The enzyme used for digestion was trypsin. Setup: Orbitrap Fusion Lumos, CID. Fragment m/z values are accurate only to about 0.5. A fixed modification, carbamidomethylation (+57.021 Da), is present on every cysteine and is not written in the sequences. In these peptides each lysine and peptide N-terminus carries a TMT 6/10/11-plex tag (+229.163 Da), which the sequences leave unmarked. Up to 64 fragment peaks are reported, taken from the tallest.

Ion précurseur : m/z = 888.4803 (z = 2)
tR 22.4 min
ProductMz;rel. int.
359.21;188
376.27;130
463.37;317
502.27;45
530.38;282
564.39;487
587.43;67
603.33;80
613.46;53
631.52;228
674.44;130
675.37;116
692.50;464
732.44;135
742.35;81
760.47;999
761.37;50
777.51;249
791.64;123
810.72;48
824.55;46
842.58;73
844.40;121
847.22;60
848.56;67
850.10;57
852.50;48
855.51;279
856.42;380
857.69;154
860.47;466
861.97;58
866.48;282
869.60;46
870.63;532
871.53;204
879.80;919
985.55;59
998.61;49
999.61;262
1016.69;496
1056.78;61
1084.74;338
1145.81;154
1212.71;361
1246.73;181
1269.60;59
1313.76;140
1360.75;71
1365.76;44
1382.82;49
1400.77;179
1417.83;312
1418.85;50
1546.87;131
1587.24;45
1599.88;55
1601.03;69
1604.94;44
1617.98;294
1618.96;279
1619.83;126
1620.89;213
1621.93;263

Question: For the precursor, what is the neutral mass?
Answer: Multiplying (m/z − 1.00728) by 2 gives a neutral mass of 1774.946 Da.

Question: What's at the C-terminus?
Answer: Lysine, K.

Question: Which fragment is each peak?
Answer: 359.21 is b1 | 376.27 is y1 | 463.37 is y2 | 502.27 is a3 | 530.38 is b3 | 564.39 is y3 | 603.33 is a4 | 613.46 is b4-H2O | 631.52 is b4 | 674.44 is y4-H2O | 692.50 is y4 | 732.44 is a5 | 742.35 is b5-H2O | 760.47 is b5 | 761.37 is b5 isotope | 791.64 is y5 | 879.80 is parent-H2O++ | 985.55 is b7 | 998.61 is y7-H2O | 999.61 is y7-NH3 | 1016.69 is y7 | 1084.74 is b8 | 1145.81 is y8 | 1212.71 is b9 | 1246.73 is y9 | 1313.76 is b10 | 1360.75 is y10 | 1382.82 is b11-H2O | 1400.77 is b11 | 1417.83 is y11 | 1418.85 is y11 isotope

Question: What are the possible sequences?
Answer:
1. EGNTEQPVQTSK [secure, 98%]

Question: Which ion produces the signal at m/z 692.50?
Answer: m/z 692.50 represents y4, namely the last 4 residues (QTSK), charge 1+.

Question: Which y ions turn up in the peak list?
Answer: y1, y2, y3, y4, y5, y7, y8, y9, y10 and y11.

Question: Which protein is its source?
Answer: REST corepressor 3 (RCOR3, Q9P2K3), residues 182 to 193.